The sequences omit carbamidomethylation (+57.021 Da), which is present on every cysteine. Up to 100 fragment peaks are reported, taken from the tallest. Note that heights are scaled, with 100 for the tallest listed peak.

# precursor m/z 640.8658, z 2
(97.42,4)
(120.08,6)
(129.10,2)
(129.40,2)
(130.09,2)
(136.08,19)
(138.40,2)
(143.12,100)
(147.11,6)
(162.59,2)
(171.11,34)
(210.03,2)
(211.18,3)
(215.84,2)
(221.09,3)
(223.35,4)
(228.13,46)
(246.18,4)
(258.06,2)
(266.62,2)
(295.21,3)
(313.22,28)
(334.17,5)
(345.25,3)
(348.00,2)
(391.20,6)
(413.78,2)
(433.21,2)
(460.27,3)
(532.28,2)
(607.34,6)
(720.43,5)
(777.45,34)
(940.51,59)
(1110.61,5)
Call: GLGIYGIFDVVK
Confidence in the match: very high, 99%
Next best: none found
Calculated monoisotopic mass: 1279.7176 Da
Cleavages seen: 10 of 11
Protein match: Peptide chain release factor subunit 1 (prf, A0A060HNE3)
Measured neutral mass: 1279.717 Da
Order taken from the database: G1-L2
Marked peaks: 143.12 is a2 | 940.51 is y8 | 228.13 is b3 | 171.11 is b2 | 777.45 is y7 | 136.08 is immonium Y | 147.11 is y1 | 607.34 is y5 | 120.08 is immonium F | 391.20 is int GIYG | 720.43 is y6 | 334.17 is int GIY | 1110.61 is y10 | 246.18 is y2 | 345.25 is y3 | 221.09 is int YG | 460.27 is y4 | 433.21 is int GIFD | 129.10 is y1-H2O | 130.09 is y1-NH3

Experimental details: Species: Nitrososphaera viennensis EN76. Recorded for this sample: strain: EN76; material: cells; treatment: copper limitation (TETA chelator); time: 13 days; extract: TRIzol protein extract. Proteolysis: trypsin. Recorded on Q Exactive Plus. These are deconvoluted peaks, so an ion of higher charge, the precursor included, can appear at its 1+ m/z.